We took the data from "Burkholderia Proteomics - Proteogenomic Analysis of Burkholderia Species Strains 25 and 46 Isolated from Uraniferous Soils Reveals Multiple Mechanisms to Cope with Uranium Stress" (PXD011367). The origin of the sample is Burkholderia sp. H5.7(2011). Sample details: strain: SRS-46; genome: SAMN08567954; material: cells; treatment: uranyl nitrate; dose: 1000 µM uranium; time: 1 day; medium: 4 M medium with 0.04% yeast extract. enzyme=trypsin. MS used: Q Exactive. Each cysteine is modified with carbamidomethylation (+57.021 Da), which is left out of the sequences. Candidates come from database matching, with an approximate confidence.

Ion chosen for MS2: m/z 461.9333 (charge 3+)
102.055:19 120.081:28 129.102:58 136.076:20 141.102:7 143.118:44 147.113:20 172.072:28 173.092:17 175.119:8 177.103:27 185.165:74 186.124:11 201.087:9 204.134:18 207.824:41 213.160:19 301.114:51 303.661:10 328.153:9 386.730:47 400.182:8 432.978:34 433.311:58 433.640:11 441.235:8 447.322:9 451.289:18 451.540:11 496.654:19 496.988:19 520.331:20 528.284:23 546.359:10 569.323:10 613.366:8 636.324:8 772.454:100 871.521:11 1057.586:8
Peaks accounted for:
Imm-E 102.06
y1-H2O 129.10
y1 147.11
a2 185.17
y2-H2O 186.12
y2 204.13
b2 213.16
int. NGE 301.11
y7^2+ 386.73
int. VNGE 400.18
int. PETL 441.24
y5 546.36
y7 772.45
y8 871.52
y10 1057.59
Peptide call: IVNGEVPETLKGK
Conf.: 99%
Alternative assignments: none found
PTMs: none
Calculated monoisotopic mass: 1382.7769 Da
Precursor mass error: +0.8 ppm
Share of listed intensity explained: 48%
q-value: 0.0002
Residues the ladder does not order: I1-V2, G4-E5, P7-E8, T9-K11